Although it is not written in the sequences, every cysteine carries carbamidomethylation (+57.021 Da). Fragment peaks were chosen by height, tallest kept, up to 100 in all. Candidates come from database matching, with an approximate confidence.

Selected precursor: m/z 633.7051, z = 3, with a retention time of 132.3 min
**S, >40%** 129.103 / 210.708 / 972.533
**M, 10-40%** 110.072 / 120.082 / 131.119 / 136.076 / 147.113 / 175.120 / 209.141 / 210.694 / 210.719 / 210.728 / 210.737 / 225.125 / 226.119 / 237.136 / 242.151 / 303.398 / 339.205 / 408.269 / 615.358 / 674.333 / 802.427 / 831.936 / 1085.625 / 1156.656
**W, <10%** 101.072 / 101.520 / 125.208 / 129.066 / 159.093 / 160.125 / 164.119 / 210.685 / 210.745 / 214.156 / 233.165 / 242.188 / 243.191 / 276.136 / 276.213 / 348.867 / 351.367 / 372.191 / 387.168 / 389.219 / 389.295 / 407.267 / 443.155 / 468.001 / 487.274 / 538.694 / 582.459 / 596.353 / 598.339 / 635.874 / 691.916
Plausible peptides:
1) IQQFLLAIGIKPECLR (99%)
Modifications: only the fixed ones; Chemical formula: C87H147N23O22S; Calculated monoisotopic mass: 1898.0812 Da; Backbone bonds with an ion: 8 of 15; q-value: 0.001; Taxon: Drosophila melanogaster; Order not shown by the fragments: I1-Q2, Q3-F4, G9-I10, P12-L15
Annotation:
972.533: y8
674.333: y5
120.082: immonium F
242.151: b2
1156.656: y10
175.120: y1
1085.625: y9
802.427: y6
225.125: b2-NH3
101.072: immonium Q
389.219: internal-QFL
691.916: y12 2+
214.156: a2

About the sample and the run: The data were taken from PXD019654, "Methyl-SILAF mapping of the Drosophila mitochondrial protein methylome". Derived from Drosophila melanogaster. The digesting enzyme was trypsin. Spectra were acquired by HCD fragmentation.